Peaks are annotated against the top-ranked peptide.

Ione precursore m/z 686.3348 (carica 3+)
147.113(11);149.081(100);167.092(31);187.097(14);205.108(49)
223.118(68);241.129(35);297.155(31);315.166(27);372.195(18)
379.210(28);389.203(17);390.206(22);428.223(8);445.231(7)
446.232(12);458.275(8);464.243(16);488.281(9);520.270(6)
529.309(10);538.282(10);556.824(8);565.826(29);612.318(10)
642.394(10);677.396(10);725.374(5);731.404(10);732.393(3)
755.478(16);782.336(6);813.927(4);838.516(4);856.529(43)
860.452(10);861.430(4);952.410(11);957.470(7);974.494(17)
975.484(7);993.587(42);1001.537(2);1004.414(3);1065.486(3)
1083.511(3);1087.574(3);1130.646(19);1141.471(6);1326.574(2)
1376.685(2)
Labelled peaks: 974.49 (y8), 147.11 (y1), 952.41 (b9-18), 860.45 (y7), 731.40 (y6), 957.47 (y8-17), 782.34 (b7), 813.93 (y14(2+)), 1087.57 (y9), 1065.49 (b10-18), 1083.51 (b10), 1376.69 (y12), 1326.57 (b12)
Proposed peptides:
* NDNSHITSTLNENDKNLK (confidence 0.90)
Chemical formula: C83H137N27O34
Error: +0.2 ppm
Intensity explained: 11%
From protein: P-type Ca(2+) transporter (PF3D7_0106300, Q76NN8)
Taxon: Plasmodium falciparum
Precursor neutral mass: 2055.983 Da
Likely co-fragmented peptide: IQHHTLLASPVR/2 at m/z 686.40, with 379.21 (b3), 458.28 (y4), 529.31 (y5), 642.39 (y6), 755.48 (y7), 856.53 (y8), 993.59 (y9), 1130.65 (y10)

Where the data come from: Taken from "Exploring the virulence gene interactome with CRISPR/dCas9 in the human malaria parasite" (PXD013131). Organism of origin: Plasmodium falciparum 3D7. Sample details: strain: 3D7. The proteins underwent trypsin digestion. Spectra were recorded on Q Exactive HF-X using HCD fragmentation.